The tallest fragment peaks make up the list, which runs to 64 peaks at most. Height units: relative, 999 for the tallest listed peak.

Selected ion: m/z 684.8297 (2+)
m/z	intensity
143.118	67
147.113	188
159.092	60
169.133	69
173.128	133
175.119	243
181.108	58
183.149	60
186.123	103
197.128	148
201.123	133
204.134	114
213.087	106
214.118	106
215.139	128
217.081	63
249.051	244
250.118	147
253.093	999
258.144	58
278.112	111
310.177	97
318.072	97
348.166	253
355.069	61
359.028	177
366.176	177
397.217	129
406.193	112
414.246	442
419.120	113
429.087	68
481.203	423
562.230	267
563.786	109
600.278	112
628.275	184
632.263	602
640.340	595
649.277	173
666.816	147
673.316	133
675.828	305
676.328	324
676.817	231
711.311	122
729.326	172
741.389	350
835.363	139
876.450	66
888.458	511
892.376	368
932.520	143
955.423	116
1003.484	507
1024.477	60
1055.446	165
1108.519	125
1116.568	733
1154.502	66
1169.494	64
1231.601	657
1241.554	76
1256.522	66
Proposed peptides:
1) HDLDFTPEPAAR, confident, 99%
Chemical formula: C60H89N17O20
Calculated mass: 1367.6470 Da
Intensity explained: 56%
Protein: Myeloperoxidase (MPO, P05164)
Residues: 261-272
Organism: Homo sapiens
Precursor neutral mass: 1367.645 Da
Marked peaks:
  175.12 y1
  253.09 b2
  348.17 b3-H2O
  366.18 b3
  397.22 y4-NH3
  414.25 y4
  481.20 b4
  600.28 a5
  628.28 b5
  640.34 y6
  675.83 precursor-H2O++
  676.33 precursor-H2O++ isotope
  711.31 b6-H2O
  729.33 b6
  741.39 y7
  888.46 y8
  955.42 b8
  1003.48 y9
  1116.57 y10
  1231.60 y11

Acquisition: Material from Homo sapiens was analysed. Recorded for this sample: strain: NB4; material: cells; medium: RPMI-1640; method: label-free nanoLC-MS/MS, Q Exactive, Top10 HCD. Fragmented using HCD.